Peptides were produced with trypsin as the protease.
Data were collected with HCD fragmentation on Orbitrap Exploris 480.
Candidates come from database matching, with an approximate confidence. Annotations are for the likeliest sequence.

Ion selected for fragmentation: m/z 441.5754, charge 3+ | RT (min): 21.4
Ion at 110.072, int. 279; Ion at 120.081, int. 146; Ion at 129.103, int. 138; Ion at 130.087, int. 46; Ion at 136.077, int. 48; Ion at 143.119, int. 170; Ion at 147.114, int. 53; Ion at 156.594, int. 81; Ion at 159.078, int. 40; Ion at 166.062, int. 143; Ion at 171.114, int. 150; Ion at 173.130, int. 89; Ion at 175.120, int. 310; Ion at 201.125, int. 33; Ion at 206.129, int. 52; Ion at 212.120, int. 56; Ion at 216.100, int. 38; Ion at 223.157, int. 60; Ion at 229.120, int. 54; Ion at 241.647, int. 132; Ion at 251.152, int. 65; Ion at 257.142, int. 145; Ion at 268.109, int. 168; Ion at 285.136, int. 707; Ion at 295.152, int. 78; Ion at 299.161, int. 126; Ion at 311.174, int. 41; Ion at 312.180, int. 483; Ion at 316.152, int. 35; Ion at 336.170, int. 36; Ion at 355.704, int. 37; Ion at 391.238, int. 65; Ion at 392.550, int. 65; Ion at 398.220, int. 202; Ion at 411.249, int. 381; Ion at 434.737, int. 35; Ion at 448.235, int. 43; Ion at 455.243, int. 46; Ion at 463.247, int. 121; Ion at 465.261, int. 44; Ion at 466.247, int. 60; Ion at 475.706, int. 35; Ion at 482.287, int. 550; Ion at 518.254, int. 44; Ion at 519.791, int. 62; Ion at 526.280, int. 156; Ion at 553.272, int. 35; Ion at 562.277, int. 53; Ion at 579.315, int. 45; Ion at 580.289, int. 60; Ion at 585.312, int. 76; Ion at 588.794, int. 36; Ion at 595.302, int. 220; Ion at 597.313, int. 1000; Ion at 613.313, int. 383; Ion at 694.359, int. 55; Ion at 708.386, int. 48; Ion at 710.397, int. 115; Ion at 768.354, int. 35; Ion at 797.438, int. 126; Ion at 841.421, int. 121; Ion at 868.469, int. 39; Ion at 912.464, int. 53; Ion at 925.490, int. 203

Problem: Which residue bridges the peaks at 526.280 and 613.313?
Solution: A difference of 87.033 is observed; it matches serine (S), residue mass 87.032.

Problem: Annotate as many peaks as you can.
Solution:
110.07: immonium H
120.08: immonium F
143.12: int. IG-CO
156.59: y2^2+
159.08: int. AS
171.11: int. IG
173.13: int. SL-CO
175.12: y1
201.13: int. SL
206.13: y3^2+
216.10: int. GAS
223.16: int. HI-CO
229.12: int. LD
241.65: y4^2+
251.15: int. HI
257.14: a2
285.14: b2
295.15: y2-NH3
299.16: y5^2+
312.18: y2
316.15: int. SLD
355.70: y6^2+
392.55: y11^3+
398.22: b3
411.25: y3
434.74: y8^2+
455.24: b4
463.25: y9^2+
465.26: y4-NH3
482.29: y4
519.79: y10^2+
526.28: b5
579.32: y11-H2O^2+
580.29: y5-NH3
595.30: b6-H2O
597.31: y5
613.31: b6
708.39: b7-H2O
710.40: y6
797.44: y7
841.42: b8
868.47: y8
912.46: b9
925.49: y9

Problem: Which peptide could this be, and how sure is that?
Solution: FHIGASLDAVHR (confidence 99%)